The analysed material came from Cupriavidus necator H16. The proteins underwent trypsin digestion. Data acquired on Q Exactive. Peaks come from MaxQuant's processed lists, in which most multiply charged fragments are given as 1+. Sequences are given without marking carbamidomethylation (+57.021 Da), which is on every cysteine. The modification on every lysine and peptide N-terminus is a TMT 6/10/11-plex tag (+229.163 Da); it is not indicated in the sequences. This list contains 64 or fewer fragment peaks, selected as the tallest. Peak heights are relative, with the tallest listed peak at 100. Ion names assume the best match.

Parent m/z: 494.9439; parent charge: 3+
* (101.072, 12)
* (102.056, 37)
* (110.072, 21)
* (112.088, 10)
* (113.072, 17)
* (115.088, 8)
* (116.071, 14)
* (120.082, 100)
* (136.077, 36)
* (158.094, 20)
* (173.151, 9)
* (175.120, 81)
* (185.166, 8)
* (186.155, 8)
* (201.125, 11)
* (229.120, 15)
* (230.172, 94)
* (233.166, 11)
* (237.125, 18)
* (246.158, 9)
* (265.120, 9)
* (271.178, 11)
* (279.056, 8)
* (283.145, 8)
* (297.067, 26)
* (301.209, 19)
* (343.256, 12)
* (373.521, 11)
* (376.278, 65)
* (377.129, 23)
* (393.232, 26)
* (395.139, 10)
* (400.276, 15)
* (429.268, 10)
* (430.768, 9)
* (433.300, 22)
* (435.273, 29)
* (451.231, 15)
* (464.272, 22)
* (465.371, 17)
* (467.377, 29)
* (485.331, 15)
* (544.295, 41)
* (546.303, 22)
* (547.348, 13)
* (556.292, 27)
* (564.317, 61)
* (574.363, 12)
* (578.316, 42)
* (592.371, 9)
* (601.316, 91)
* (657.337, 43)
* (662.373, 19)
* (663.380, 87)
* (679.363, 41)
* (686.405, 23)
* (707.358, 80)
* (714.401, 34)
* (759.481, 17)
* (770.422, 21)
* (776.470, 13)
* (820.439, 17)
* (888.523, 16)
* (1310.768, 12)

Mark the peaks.
175.120 y1; 435.273 y3; 564.317 y4; 663.380 y5; 776.470 y6; 393.232 b1; 464.272 b2; 578.316 b3; 707.358 b4; 820.439 b5; 158.094 y1-NH3; 271.178 y2-NH3; 546.303 y4-H2O; 679.363 a4; 102.056 E immonium; 112.088 R-NH3 immonium; 120.082 F immonium; 136.077 Y immonium; 230.172 whole tag

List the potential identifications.
YANELVEFIR
Conf.: very strong

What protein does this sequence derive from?
Methylenetetrahydrofolate reductase (metF, Q0KF23), residues 113 to 122.